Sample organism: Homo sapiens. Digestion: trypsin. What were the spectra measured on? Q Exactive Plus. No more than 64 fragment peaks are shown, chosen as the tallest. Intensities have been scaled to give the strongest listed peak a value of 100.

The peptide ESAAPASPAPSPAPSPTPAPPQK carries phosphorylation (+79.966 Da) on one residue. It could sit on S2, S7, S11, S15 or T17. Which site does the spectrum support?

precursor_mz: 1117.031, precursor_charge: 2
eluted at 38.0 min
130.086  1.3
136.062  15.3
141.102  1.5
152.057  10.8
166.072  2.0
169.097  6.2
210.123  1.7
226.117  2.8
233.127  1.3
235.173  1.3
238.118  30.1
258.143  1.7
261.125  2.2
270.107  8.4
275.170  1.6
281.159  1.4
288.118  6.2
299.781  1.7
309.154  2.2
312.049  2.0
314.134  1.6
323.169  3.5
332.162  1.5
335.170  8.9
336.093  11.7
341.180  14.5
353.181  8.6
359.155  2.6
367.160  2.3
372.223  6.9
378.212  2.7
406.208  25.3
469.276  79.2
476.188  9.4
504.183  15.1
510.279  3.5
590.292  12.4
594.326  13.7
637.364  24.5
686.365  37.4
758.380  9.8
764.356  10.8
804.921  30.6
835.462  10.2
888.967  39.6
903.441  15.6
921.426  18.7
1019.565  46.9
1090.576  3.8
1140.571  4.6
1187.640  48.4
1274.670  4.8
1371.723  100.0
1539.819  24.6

It is S7, and not S11, that fits y14++ at 686.365, y14+ at 1371.723 and y16+ at 1539.819. The observation of b3+ at 288.118 and b4+ at 359.155 is consistent with S7 and inconsistent with S2. Ion evidence (y14++ at 686.365, y12+ at 1187.640 and y14+ at 1371.723) fits S7, not S15. Site assignment: S7 (ESAAPAS(ph)PAPSPAPSPTPAPPQK).

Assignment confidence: 99%
Assignments: 130.09 = y1-NH3+ | 141.10 = internal AP-CO | 169.10 = internal AP | 226.12 = internal PQ | 258.14 = y2-NH3+ | 270.11 = b3-H2O+ | 275.17 = y2+ | 288.12 = b3+ | 323.17 = internal PPQ | 336.09 = internal PAS(ph) | 353.18 = internal PAPS | 359.16 = b4+ | 372.22 = y3+ | 469.28 = y4+ | 504.18 = internal PAS(ph)PA | 594.33 = y12++ | 637.36 = y6+ | 686.37 = y14++ | 764.36 = b9-H3PO4+ | 804.92 = y17-H3PO4++ | 835.46 = y8+ | 888.97 = y19-H3PO4++ | 1090.58 = y11+ | 1187.64 = y12+ | 1274.67 = y13+ | 1371.72 = y14+ | 1539.82 = y16+